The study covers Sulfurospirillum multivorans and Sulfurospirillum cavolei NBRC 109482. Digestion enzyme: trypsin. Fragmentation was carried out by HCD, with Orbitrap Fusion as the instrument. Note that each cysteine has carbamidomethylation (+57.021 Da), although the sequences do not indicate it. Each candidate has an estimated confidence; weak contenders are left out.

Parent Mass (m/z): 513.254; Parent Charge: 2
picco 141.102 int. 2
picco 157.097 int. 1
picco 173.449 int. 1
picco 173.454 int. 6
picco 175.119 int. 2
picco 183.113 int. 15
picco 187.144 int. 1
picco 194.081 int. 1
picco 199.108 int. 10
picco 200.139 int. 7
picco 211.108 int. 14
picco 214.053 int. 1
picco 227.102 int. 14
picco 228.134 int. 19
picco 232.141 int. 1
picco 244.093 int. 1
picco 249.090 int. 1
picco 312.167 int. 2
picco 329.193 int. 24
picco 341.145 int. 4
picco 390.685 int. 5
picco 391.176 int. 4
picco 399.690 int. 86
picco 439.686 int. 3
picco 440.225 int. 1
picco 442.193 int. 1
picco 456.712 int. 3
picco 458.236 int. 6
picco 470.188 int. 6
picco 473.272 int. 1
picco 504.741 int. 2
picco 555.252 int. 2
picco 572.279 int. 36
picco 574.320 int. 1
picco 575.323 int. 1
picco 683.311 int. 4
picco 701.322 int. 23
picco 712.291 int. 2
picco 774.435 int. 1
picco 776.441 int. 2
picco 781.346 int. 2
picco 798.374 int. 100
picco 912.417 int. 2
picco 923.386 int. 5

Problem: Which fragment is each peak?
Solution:
- y1, 175.12
- y2, 232.14
- y3, 329.19
- y4, 458.24
- y5, 572.28
- y6, 701.32
- y7, 798.37
- y7²⁺, 399.69
- y8, 912.42
- y8²⁺, 456.71
- b2, 228.13
- y3-NH3, 312.17
- y4-H2O, 440.23
- y5-NH3, 555.25
- y6-H2O, 683.31
- y7-NH3, 781.35
- y7-H2O²⁺, 390.69
- y7-NH3²⁺, 391.18
- b2-NH3, 211.11
- a2, 200.14
- precursor-NH3²⁺, 504.74
- internal PE-CO, 199.11
- internal PE, 227.10
- internal EN, 244.09
- internal NPE, 341.15
- internal PENE, 470.19

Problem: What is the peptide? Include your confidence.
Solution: LNPENEPGR
Assignment confidence: firm

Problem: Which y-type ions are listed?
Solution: y1, y2, y3, y4, y5, y6, y7 and y8.